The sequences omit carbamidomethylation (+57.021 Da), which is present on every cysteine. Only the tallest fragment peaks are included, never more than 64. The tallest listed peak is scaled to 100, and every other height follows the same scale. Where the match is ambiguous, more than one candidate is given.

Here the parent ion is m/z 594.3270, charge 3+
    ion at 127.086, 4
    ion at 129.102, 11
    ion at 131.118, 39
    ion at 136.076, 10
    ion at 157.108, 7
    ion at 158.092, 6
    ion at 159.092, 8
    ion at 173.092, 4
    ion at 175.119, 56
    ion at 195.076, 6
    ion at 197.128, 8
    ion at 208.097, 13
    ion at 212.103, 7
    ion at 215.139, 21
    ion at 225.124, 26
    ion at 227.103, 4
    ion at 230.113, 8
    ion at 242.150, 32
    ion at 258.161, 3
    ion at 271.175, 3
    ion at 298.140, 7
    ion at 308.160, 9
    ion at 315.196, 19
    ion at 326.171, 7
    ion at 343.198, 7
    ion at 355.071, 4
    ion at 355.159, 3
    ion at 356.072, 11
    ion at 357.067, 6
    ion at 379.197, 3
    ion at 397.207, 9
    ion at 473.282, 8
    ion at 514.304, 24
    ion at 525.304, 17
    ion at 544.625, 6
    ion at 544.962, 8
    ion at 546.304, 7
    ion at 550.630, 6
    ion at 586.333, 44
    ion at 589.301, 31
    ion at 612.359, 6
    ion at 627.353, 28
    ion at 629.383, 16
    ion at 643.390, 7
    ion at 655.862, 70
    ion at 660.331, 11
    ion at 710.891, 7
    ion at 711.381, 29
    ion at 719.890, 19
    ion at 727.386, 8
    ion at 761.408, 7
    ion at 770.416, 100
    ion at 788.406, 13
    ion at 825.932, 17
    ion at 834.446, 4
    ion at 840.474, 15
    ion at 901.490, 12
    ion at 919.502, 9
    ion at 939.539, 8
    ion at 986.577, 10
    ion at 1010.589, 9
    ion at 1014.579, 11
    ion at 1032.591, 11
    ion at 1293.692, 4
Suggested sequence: LQTQGPEAVIDRNLAR, 99%
Modified residues: none
Chemical formula: C75H129N25O25
Theoretical neutral mass: 1779.9591 Da
Precursor error: +0.0 ppm
Intensity explained: 60%
Source protein: Annexin (DPMN_036687, A0A9D4RP24)
Protein positions: 171-186
Protein's organism: Dreissena polymorpha
Measured neutral mass: 1779.959 Da
Residues the ladder does not order: P6-E7, A8-D11, N13-A15
Ions assigned:
- y(1)-H2O, 157.108
- y(1)-NH3, 158.092
- y(1), 175.119
- int QT-H2O, 212.103
- b(2)-NH3, 225.124
- int PE, 227.103
- int QT, 230.113
- b(2), 242.150
- int PEA, 298.140
- y(5)++, 315.196
- b(3)-NH3, 326.171
- b(3), 343.198
- int GPEA, 355.159
- int PEAV, 397.207
- y(4), 473.282
- y(9)++, 514.304
- y(5)-NH3, 612.359
- y(11)++, 627.353
- y(5), 629.383
- y(12)++, 655.862
- y(13)-H2O++, 710.891
- y(13)-NH3++, 711.381
- y(13)++, 719.890
- y(6)-NH3, 727.386
- y(14)-H2O++, 761.408
- y(14)++, 770.416
- y(15)-NH3++, 825.932
- y(15)++, 834.446
- y(7)-NH3, 840.474
- y(8)-NH3, 939.539
- y(12)-NH3, 1293.692

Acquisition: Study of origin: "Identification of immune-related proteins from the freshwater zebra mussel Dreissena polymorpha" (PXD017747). The sample is from Dreissena polymorpha. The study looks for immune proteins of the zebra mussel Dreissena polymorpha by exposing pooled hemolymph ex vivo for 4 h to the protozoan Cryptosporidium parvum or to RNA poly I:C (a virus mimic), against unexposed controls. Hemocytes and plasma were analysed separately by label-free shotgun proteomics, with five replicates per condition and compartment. enzyme=trypsin. Mass spectrometer used: Q Exactive HF.